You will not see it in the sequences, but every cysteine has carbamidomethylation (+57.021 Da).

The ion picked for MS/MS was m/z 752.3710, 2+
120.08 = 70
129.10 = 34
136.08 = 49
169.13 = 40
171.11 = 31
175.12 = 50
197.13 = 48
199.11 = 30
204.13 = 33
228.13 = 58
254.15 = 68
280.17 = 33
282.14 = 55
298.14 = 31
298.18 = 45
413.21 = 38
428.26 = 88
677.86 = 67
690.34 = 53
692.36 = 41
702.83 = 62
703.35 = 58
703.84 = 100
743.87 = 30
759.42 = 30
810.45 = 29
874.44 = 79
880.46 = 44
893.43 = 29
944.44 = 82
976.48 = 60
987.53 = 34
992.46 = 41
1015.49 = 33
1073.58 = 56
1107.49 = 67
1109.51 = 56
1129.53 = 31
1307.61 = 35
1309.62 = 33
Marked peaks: 944.44: y7; 1015.49: y8; 1129.53: y9; 228.13: b3; 129.10: y1-H2O; 880.46: y7-CH4SO; 743.87: precursor-NH3^2; 120.08: immonium F; 136.08: immonium Y
Likeliest peptide: GGLFNAPDFYM(ox)KK
Estimated confidence: highly likely
Molecular formula: C70H102N16O19S
Intensity explained: 22%
Neutral mass: 1502.727 Da
Order not fixed by the main ion series: G1-L3, P7-K13

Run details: The proteins had been digested by trypsin. Spectra were recorded on Q Exactive using HCD fragmentation.